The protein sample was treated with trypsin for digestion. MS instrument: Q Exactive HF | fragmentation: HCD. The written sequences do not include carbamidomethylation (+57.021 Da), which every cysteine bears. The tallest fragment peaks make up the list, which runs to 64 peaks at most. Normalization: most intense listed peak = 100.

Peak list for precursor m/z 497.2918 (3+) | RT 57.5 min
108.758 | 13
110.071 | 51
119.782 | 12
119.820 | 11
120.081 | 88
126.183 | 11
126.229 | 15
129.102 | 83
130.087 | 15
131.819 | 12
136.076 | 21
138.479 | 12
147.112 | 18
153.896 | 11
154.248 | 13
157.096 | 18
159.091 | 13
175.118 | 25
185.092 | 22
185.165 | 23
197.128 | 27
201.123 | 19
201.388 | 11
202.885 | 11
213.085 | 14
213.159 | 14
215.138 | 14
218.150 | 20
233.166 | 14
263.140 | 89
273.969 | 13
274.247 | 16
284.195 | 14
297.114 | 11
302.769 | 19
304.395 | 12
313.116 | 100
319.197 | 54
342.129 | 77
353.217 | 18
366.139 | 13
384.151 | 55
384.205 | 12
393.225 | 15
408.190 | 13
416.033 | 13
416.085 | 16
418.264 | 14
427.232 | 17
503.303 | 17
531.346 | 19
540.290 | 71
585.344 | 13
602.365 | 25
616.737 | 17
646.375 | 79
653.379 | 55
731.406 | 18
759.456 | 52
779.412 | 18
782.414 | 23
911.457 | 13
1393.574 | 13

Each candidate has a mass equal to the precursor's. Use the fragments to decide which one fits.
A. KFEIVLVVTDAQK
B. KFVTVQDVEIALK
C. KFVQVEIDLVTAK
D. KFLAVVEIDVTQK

Option C, KFVQVEIDLVTAK.

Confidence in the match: 0.99
Marked peaks: imm(F) = 120.081 | y1-H2O+ = 129.102 | y1-NH3+ = 130.087 | y1+ = 147.112 | y2-NH3+ = 201.123 | y2+ = 218.150 | y3+ = 319.197 | y4+ = 418.264 | y5+ = 531.346 | b5-NH3+ = 585.344 | b5+ = 602.365 | y6+ = 646.375 | b6+ = 731.406 | y7+ = 759.456